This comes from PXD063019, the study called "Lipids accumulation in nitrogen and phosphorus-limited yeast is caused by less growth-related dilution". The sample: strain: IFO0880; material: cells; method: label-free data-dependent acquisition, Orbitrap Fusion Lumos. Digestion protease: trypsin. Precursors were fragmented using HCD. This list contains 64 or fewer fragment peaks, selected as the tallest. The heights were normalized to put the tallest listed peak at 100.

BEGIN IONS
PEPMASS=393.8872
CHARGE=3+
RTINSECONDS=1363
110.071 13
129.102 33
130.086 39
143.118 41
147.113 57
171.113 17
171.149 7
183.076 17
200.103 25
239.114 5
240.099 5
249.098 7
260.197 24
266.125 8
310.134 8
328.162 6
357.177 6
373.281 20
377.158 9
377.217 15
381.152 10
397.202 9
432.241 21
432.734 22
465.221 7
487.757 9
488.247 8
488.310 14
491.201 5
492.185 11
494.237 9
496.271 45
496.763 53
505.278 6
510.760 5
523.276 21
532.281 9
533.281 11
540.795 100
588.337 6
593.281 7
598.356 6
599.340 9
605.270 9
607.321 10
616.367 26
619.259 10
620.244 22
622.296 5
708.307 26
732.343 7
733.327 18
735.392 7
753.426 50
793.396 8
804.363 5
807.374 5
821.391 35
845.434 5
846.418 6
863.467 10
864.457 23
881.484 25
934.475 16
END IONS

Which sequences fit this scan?
VAQQHQDLLK
Chance of being right: 0.99
Also possible: none in contention

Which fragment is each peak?
540.795: y9++, 147.113: y1, 496.763: y8-NH3++, 753.426: y6, 496.271: y8-H2O++, 143.118: a2, 130.086: y1-NH3, 129.102: y1-H2O, 616.367: y5, 200.103: internal-AQ, 881.484: y7, 260.197: y2, 864.457: y7-NH3, 432.734: y7-NH3++, 432.241: y7-H2O++, 373.281: y3, 171.113: b2, 377.217: y6++, 488.310: y4, 110.071: Imm-H, 863.467: y7-H2O, 381.152: internal-HQD, 599.340: y5-NH3, 532.281: y9-NH3++, 494.237: internal-HQDL, 266.125: internal-QH, 465.221: internal-AQQH, 598.356: y5-H2O, 505.278: y8++, 357.177: internal-QDL, 328.162: internal-AQQ, 807.374: b7

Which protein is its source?
isoleucine--tRNA ligase (FGENESH: predicted gene_7.413, A0A0K3CHQ3, Rhodotorula toruloides), residues 967 to 976.

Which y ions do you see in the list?
y1, y2, y3, y4, y5, y6, y7, y8 and y9.

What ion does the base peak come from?
m/z 540.795: y9++, the last 9 residues (AQQHQDLLK), charge 2+.